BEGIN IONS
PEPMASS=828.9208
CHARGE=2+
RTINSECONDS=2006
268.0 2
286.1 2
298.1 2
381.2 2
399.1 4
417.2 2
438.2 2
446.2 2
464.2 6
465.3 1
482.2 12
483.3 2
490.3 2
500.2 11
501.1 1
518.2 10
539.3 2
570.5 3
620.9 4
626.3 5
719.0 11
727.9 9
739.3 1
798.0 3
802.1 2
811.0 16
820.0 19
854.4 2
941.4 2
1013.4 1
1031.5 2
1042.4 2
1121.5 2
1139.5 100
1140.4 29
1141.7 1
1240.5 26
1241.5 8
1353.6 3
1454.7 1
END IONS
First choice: TTTLTPTSDISTGSFK
Estimated confidence: 99%
PTMs: none; Calculated mass: 1655.8254 Da; Precursor neutral mass: 1655.827 Da; Residues whose order the peaks leave open: P6-T7, S14-K16
Matched peaks:
ion	m/z
y(11)	1139.5
y(11) iso1	1140.4
y(12)	1240.5
precursor-H2O^2	820.0
b(5)-H2O	500.2
y(14)-H2O^2	719.0
b(5)	518.2
y(14)^2	727.9
y(12) iso1	1241.5
y(6)	626.3
b(4)-H2O	399.1
y(12)^2	620.9
y(13)	1353.6
y(11)^2	570.5
y(8)	854.4
b(3)-H2O	286.1
y(9)	941.4
y(3)	381.2
y(11)-H2O	1121.5
b(4)	417.2
y(4)	438.2
b(10)	1031.5
y(5)	539.3
y(7)	739.3
b(5)-H2O iso1	501.1
b(10)-H2O	1013.4

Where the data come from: Sample conditions: run type: standard; material: synthetic tryptic peptide pool. Instrument: Orbitrap Fusion ETD (fragmentation by CID). Fragment masses are of low resolution, good to about 0.5 m/z. Material: synthetic peptides.